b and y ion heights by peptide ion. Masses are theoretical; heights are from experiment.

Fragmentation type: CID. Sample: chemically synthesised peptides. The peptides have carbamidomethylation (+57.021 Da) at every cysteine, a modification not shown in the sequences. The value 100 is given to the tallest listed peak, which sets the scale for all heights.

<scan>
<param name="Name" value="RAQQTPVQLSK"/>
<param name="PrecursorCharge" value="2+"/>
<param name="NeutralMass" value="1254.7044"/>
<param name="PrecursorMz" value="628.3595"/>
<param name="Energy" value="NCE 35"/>
<mzs>228.146 234.145 293.159 336.208 341.685 347.229 356.204 386.732 391.219 455.249 475.287 484.263 511.791 550.309 555.307 574.356 585.310 671.409 682.363 772.456 781.432 900.515 909.490 1022.574 1028.573 1099.611 1109.606</mzs>
<intensities>2 28 3 1 5 29 5 1 10 15 16 18 24 2 11 3 81 35 2 8 73 2 100 78 1 5 40</intensities>
<assignment>"b2" "y2" "b5++" "y6++" "b6++" "y3" "b3" "y7++" "b7++" "b8++" "y4" "b4" "b9++" "y10++" "b10++" "y5" "b5" "y6" "b6" "y7" "b7" "y8" "b8" "b9" "y9" "y10" "b10"</assignment>
</scan>

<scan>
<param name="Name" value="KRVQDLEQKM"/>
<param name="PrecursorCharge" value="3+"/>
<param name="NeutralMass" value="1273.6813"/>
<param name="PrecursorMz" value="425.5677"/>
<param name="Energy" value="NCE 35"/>
<mzs>143.105 150.058 192.640 203.610 268.131 278.153 285.203 314.182 324.673 370.724 382.186 384.272 406.212 435.246 446.216 495.750 499.275 512.330 535.254 563.322 573.800 627.357 648.339 740.441 763.365 869.484 997.543</mzs>
<intensities>1 16 1 1 11 14 5 21 9 90 36 25 28 50 3 10 31 9 54 100 15 5 11 4 6 4 5</intensities>
<assignment>"b2++" "y1" "b3++" "y3++" "y4++" "y2" "b2" "b5++" "y5++" "b6++" "y6++" "b3" "y3" "b7++" "y7++" "y8++" "b8++" "b4" "y4" "b9++" "y9++" "b5" "y5" "b6" "y6" "b7" "b8"</assignment>
</scan>

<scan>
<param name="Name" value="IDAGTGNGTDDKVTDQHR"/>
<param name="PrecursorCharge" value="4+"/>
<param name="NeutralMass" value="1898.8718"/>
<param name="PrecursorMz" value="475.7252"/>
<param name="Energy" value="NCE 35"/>
<mzs>147.417 175.119 219.442 220.622 229.118 252.465 278.135 295.163 300.155 312.178 328.659 333.505 357.177 378.193 405.530 424.537 440.236 442.241 458.225 462.552 481.559 499.754 515.241 515.246 534.249 555.263 557.268 557.928 573.257 575.927 596.270 607.792 622.791 629.289 636.302 656.311 673.315 686.310 693.324 721.835 730.829 755.379 772.358 787.358 794.858 800.869 836.388 902.385 998.501 1017.412 1113.528 1145.507 1214.576 1271.597</mzs>
<intensities>1 1 1 3 21 1 1 1 4 1 1 1 1 1 1 3 4 1 3 9 2 2 11 11 19 1 5 100 1 1 39 4 1 1 5 2 1 1 3 4 4 1 1 1 1 3 1 1 1 1 1 1 1 1</intensities>
<assignment>"y3+++" "y1" "y5+++" "y3++" "b2" "y6+++" "y4++" "y7+++" "b3" "y2" "y5++" "y8+++" "b4" "y6++" "y10+++" "y11+++" "y3" "y7++" "b5" "y12+++" "y13+++" "y8++" "y14+++" "b6" "y15+++" "y4" "y9++" "y16+++" "b12++" "b17+++" "y17+++" "y10++" "b13++" "b7" "y11++" "y5" "b14++" "b8" "y12++" "y13++" "b15++" "y6" "y14++" "b9" "b16++" "y15++" "y16++" "b10" "y8" "b11" "y9" "b12" "y10" "y11"</assignment>
</scan>

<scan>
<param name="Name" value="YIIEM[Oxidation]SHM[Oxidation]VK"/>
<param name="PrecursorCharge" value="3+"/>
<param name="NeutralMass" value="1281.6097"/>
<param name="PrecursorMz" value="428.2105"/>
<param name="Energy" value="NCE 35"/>
<mzs>147.113 197.112 246.181 277.155 309.157 382.675 390.239 393.217 445.707 447.196 503.738 519.225 519.281 530.276 560.280 568.759 617.308 666.317 753.349 764.343 893.386 1037.443</mzs>
<intensities>1 1 1 10 1 1 1 1 1 3 100 1 1 1 5 1 1 1 1 1 1 1</intensities>
<assignment>"y1" "y3++" "y2" "b2" "y5++" "y6++" "b3" "y3" "b7++" "y7++" "y8++" "b8++" "b4" "y4" "y9++" "b9++" "y5" "b5" "b6" "y6" "y7" "b8"</assignment>
</scan>

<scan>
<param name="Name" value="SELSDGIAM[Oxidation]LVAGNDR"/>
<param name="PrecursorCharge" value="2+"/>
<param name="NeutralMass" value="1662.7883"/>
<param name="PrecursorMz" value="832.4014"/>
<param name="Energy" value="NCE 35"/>
<mzs>290.146 330.166 404.189 417.198 446.221 461.210 481.740 532.225 532.247 538.282 566.793 589.246 624.306 631.316 667.822 702.330 724.364 744.400 773.368 788.885 891.435 920.403 962.472 1033.487 1075.556 1132.555 1132.578 1203.593 1247.605 1260.614 1334.637 1374.657 1447.721 1489.684 1576.764</mzs>
<intensities>4 3 5 2 1 53 1 100 100 1 1 3 1 28 10 21 27 23 10 2 24 10 80 13 5 70 70 38 9 4 8 5 1 3 1</intensities>
<assignment>"y2" "b3" "y3" "b4" "y8++" "y4" "y9++" "b5" "y5" "y10++" "y11++" "b6" "y12++" "y6" "y13++" "b7" "y14++" "y7" "b8" "y15++" "y8" "b9" "y9" "b10" "y10" "b11" "y11" "b12" "y12" "b13" "y13" "b14" "y14" "b15" "y15"</assignment>
</scan>

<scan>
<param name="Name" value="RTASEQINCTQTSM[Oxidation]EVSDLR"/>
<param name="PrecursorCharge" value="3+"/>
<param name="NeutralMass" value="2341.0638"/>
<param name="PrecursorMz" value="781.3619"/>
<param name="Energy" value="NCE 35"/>
<mzs>258.156 273.138 288.203 295.169 329.193 337.167 359.690 393.709 403.230 416.225 433.208 450.730 490.262 527.248 530.746 545.268 581.269 589.330 591.277 641.801 645.299 673.326 695.823 718.373 721.816 739.339 786.410 812.856 835.380 865.408 877.378 899.409 900.453 926.912 952.440 970.428 1007.446 1027.941 1042.965 1053.488 1060.484 1093.489 1161.532 1181.547 1282.594 1289.590 1390.638 1442.625 1556.668</mzs>
<intensities>5 2 65 1 6 1 1 6 26 4 7 11 100 27 28 9 26 30 17 17 51 39 42 45 36 35 17 19 10 32 37 8 29 98 69 34 4 69 7 62 14 4 11 24 13 12 5 2 1</intensities>
<assignment>"b2" "b5++" "y2" "y5++" "b3" "b6++" "y6++" "b7++" "y3" "b4" "y7++" "b8++" "y4" "y9++" "b9++" "b5" "b10++" "y5" "y10++" "y11++" "b11++" "b6" "b12++" "y6" "y12++" "b13++" "b7" "b14++" "y14++" "y7" "b15++" "y15++" "b8" "b16++" "y8" "b17++" "y17++" "b18++" "y18++" "y9" "b9" "y19++" "b10" "y10" "y11" "b11" "b12" "y12" "y13"</assignment>
</scan>

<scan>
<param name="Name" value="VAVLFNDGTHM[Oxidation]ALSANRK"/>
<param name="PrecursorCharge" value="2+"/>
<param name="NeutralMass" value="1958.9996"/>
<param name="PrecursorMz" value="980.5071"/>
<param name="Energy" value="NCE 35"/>
<mzs>303.214 383.265 417.257 488.294 522.274 530.334 572.798 575.326 601.287 601.309 644.377 688.410 693.348 759.404 759.447 772.382 789.378 816.425 829.404 845.920 895.454 906.483 907.454 917.473 930.973 1043.542 1054.532 1144.589 1201.567 1201.611 1272.604 1316.638 1385.688 1430.681 1472.720 1543.757 1577.749 1657.800 1789.901 1813.901</mzs>
<intensities>2 7 7 9 2 12 3 32 6 6 5 16 5 71 71 4 18 6 7 17 29 25 53 50 29 15 14 6 100 100 6 12 27 15 5 2 5 3 1 1</intensities>
<assignment>"y2" "b4" "y3" "y4" "y9++" "b5" "y10++" "y5" "b11++" "y11++" "b6" "y6" "b13++" "b7" "y7" "b15++" "y14++" "b8" "b16++" "y15++" "y16++" "y8" "b17++" "b9" "y17++" "y9" "b10" "y10" "b11" "y11" "b12" "y12" "b13" "y13" "b14" "b15" "y14" "b16" "y16" "b17"</assignment>
</scan>

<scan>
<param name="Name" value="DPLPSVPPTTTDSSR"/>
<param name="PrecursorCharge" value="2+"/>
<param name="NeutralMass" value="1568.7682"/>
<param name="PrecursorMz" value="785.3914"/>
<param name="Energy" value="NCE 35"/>
<mzs>262.151 326.171 349.183 384.180 423.224 464.210 481.233 510.256 530.767 565.258 574.283 609.324 622.810 666.305 679.352 706.377 727.878 767.353 803.430 864.406 904.477 961.458 1005.525 1060.527 1106.573 1147.559 1221.600 1244.612 1308.632 1357.696 1395.664</mzs>
<intensities>1 5 1 1 1 1 8 2 3 1 1 29 55 2 18 3 4 29 1 3 1 100 1 3 1 3 1 25 1 1 1</intensities>
<assignment>"y2" "b3" "y3" "y7++" "b4" "y4" "y9++" "b5" "y10++" "y5" "y11++" "b6" "y12++" "y6" "y13++" "b7" "y14++" "y7" "b8" "y8" "b9" "y9" "b10" "y10" "b11" "y11" "b12" "y12" "b13" "y13" "b14"</assignment>
</scan>

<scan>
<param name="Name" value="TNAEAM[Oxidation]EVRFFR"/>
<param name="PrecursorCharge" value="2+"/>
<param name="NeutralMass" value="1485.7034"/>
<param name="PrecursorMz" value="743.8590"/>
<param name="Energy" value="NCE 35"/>
<mzs>216.098 287.135 322.187 416.178 427.238 469.256 487.215 500.755 536.274 583.269 600.795 625.357 634.250 636.314 656.803 693.335 724.425 763.293 853.468 862.361 1000.503 1018.462 1071.540 1165.531 1200.583 1271.620 1312.599</mzs>
<intensities>7 14 11 10 6 40 11 8 100 12 7 12 9 16 1 12 75 9 7 6 3 15 4 9 1 1 33</intensities>
<assignment>"b2" "b3" "y2" "b4" "y6++" "y3" "b5" "y7++" "y8++" "b10++" "y9++" "y4" "b6" "y10++" "b11++" "y11++" "y5" "b7" "y6" "b8" "y7" "b9" "y8" "b10" "y9" "y10" "b11"</assignment>
</scan>

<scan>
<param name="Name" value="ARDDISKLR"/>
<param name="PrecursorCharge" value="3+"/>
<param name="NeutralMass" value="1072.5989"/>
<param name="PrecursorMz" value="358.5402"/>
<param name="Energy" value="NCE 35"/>
<mzs>172.090 175.119 208.653 228.146 229.603 252.169 286.145 288.203 308.711 329.661 343.172 366.224 393.709 416.298 423.738 450.251 458.199 501.788 503.330 571.283 616.414 658.315 731.441 786.410 846.468</mzs>
<intensities>1 6 3 2 2 19 1 24 100 4 11 8 1 22 3 2 76 1 38 13 1 6 1 1 1</intensities>
<assignment>"b3++" "y1" "y3++" "b2" "b4++" "y4++" "b5++" "y2" "y5++" "b6++" "b3" "y6++" "b7++" "y3" "y7++" "b8++" "b4" "y8++" "y4" "b5" "y5" "b6" "y6" "b7" "y7"</assignment>
</scan>

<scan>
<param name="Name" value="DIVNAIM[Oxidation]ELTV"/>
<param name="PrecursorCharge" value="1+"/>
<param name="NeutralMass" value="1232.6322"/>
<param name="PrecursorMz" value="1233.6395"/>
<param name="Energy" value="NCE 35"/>
<mzs>442.230 461.261 513.267 608.296 626.351 721.380 773.386 792.417 902.429 906.460 1005.529 1015.513 1116.561 1118.613</mzs>
<intensities>1 1 2 4 4 2 6 1 23 4 2 88 100 2</intensities>
<assignment>"b4" "y4" "b5" "y5" "b6" "y6" "b7" "y7" "b8" "y8" "y9" "b9" "b10" "y10"</assignment>
</scan>

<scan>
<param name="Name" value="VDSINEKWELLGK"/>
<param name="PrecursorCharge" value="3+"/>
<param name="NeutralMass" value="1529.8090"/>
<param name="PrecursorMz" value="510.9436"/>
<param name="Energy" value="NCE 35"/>
<mzs>147.113 159.113 204.134 215.103 280.176 302.135 317.218 373.216 393.703 415.219 430.302 437.263 486.743 501.785 529.262 551.264 559.345 607.806 615.348 658.864 664.348 716.378 745.424 786.399 873.519 972.479 1002.562 1101.521 1116.605 1214.605 1229.689</mzs>
<intensities>1 1 2 17 1 2 2 3 1 1 5 2 1 7 1 2 33 1 10 100 1 96 4 1 1 1 1 1 1 1 1</intensities>
<assignment>"y1" "y3++" "y2" "b2" "y5++" "b3" "y3" "y6++" "b7++" "b4" "y4" "y7++" "b8++" "y8++" "b5" "b9++" "y5" "b10++" "y10++" "y11++" "b11++" "y12++" "y6" "b7" "y7" "b8" "y8" "b9" "y9" "b10" "y10"</assignment>
</scan>

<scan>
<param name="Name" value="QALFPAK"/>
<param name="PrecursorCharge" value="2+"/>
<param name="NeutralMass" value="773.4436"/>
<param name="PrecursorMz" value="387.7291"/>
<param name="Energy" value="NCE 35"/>
<mzs>147.113 200.103 218.150 231.639 288.181 313.187 315.203 323.700 460.255 462.271 557.308 575.355 628.345 646.392</mzs>
<intensities>2 2 2 1 3 1 100 1 1 13 13 6 1 1</intensities>
<assignment>"y1" "b2" "y2" "y4++" "y5++" "b3" "y3" "y6++" "b4" "y4" "b5" "y5" "b6" "y6"</assignment>
</scan>

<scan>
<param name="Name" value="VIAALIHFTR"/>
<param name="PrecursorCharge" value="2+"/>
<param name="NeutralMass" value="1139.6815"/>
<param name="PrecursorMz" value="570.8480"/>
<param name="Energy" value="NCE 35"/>
<mzs>175.119 213.160 276.167 284.197 337.193 355.234 393.735 423.235 429.253 433.268 464.772 468.318 483.792 521.314 560.294 581.402 673.378 718.461 786.462 857.499 865.529 928.536 966.577 1041.620</mzs>
<intensities>3 18 11 22 4 33 7 41 24 2 100 41 3 18 82 7 74 22 43 22 13 79 8 2</intensities>
<assignment>"y1" "b2" "y2" "b3" "y5++" "b4" "y6++" "y3" "y7++" "b8++" "y8++" "b5" "b9++" "y9++" "y4" "b6" "y5" "b7" "y6" "y7" "b8" "y8" "b9" "y9"</assignment>
</scan>